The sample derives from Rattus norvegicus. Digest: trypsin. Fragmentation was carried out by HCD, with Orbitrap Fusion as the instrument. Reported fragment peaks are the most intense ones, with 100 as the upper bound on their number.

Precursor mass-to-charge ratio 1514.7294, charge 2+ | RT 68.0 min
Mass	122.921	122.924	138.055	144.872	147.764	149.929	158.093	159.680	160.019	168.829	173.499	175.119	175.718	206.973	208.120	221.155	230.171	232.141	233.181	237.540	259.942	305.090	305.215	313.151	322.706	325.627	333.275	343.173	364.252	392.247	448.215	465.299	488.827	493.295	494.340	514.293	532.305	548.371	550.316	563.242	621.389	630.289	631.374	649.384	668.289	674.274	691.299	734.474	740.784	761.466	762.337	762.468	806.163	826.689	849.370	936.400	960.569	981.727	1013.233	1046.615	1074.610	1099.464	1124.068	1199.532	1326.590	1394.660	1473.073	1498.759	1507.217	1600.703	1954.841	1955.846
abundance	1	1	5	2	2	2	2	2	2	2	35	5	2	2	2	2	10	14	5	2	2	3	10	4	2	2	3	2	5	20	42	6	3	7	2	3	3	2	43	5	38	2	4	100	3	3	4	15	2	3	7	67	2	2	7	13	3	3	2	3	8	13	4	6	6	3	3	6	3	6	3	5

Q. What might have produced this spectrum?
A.
1. (tmtpro)-STGVLPTNPEESWQVYSSAQDSEGR | 0.99

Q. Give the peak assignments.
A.
175.119 y1
232.141 y2
448.215 y4
563.242 y5
691.299 y6
762.337 y7
849.370 y8
936.400 y9
1099.464 y10
1326.590 y12
1954.841 y17
392.247 b1
493.295 b2
550.316 b3
649.384 b4
762.468 b5
960.569 b7
1074.610 b8
158.093 y1-NH3
343.173 y3-H2O
674.274 y6-NH3
532.305 b3-H2O
631.374 b4-H2O
1498.759 b12-H2O
364.252 a1
465.299 a2
621.389 a4
734.474 a5
1046.615 a8
313.151 int(PTN)
668.289 int(PTNPEE)
305.215 whole tag
1955.846 y17 iso1

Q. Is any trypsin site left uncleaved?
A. None were missed.

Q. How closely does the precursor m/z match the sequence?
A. The theoretical value, m/z 1514.7264, yields a relative error of +2.0 ppm.

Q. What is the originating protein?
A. Noelin (Olfm1, Q62609), residues 48 to 72.